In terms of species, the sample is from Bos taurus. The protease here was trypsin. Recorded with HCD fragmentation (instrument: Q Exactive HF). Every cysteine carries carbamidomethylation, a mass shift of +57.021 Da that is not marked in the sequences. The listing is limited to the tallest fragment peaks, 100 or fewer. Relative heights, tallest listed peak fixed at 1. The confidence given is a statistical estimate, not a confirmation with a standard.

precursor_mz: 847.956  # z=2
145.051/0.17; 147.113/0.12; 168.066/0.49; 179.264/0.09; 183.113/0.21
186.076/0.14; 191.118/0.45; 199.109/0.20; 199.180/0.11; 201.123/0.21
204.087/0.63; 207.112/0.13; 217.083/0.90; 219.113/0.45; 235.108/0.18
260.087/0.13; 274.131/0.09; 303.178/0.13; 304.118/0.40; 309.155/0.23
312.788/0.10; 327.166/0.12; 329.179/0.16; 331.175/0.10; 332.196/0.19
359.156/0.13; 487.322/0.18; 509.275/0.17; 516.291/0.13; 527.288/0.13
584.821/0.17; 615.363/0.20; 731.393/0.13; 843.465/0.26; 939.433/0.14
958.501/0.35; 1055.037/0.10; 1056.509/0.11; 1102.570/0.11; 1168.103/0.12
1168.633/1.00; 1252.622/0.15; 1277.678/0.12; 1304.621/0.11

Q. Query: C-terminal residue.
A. Arginine (R).

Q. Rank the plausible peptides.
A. VTAGPTPLDLDVNVQR - almost certain, 99%

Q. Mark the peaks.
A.
303.178	y2 +QR
516.291	y4 +NV
615.363	y5 +V
843.465	y7 +LD
958.501	y8 +D
1168.633	y10 +PL
584.821	y10++
201.123	b2 +VT
329.179	b4 +AG
527.288	b6 +PT
183.113	b2-H2O
509.275	b6-H2O
327.166	TAGP internal

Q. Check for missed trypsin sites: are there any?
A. Zero missed sites.